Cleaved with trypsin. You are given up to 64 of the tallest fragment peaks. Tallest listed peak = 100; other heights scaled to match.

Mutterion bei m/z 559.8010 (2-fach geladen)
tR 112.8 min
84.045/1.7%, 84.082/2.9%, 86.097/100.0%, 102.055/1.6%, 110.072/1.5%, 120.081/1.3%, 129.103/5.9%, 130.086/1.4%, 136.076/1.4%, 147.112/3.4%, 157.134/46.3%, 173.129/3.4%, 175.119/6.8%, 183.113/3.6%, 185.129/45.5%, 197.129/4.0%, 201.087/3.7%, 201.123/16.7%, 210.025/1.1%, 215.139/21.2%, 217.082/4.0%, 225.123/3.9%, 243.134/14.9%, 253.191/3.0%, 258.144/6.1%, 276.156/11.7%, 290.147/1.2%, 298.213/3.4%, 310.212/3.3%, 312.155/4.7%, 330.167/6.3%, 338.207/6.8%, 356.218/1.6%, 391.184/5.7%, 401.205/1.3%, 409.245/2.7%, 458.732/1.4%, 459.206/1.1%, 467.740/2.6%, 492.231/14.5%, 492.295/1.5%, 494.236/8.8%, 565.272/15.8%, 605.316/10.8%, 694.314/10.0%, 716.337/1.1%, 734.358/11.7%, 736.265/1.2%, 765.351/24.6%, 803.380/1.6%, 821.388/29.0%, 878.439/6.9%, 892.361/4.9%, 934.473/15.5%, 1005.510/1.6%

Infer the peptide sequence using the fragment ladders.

The precursor at m/z 559.8010, charge 2+, has a neutral mass of 1117.587 Da.

From the C-terminus, the y series, with water plus one proton (19.018) as its origin:
y1 147.112: +128.094 = K
y2 276.156: +129.044 = E
y3 391.184: +115.028 = D
y4 492.231: +101.047 = T
y5 605.316: +113.085 = L/I
y6 734.358: +129.042 = E
y7 821.388: +87.030 = S
y8 934.473: +113.085 = L/I
y9 1005.510: +71.037 = A
From the last y ion to the whole peptide (MH+): 113.08 = L/I

b series, N-terminal end first, starting from the mass of a proton (1.007):
b2 185.129: +184.122 = perhaps A + L/I (order unknown)
b3 298.213: +113.084 = L/I

LALSEITDEK matches; calculated mass 1117.587 Da. Telling L from I takes more than these masses.

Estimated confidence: secure, 99%
Peak labels: E-H2O immonium at 84.045; K-NH3 immonium at 84.082; L/I immonium at 86.097; E immonium at 102.055; y1-H2O at 129.103; y1-NH3 at 130.086; y1 at 147.112; a2 at 157.134; internal LS-CO at 173.129; internal LS-H2O at 183.113; b2 at 185.129; internal IT-H2O at 197.129; internal LS at 201.123; internal IT at 215.139; internal SE at 217.082; y2-H2O at 258.144; y2 at 276.156; b3 at 298.213; internal LSE-H2O at 312.155; internal LSE at 330.167; y3 at 391.184; internal ALSE at 401.205; y8-H2O++ at 458.732; internal EITD at 459.206; y8++ at 467.740; y4 at 492.231; y5 at 605.316; y6 at 734.358; y7-H2O at 803.380; y7 at 821.388; y8 at 934.473; y9 at 1005.510
Probably co-isolated: ELIAEAGFDR, charge 2, m/z 560.79; its peaks: y1 at 175.119; b2 at 243.134; y2 at 290.147; b3 at 356.218; y4 at 494.236; y5 at 565.272; y6 at 694.314; y7 at 765.351; y8 at 878.439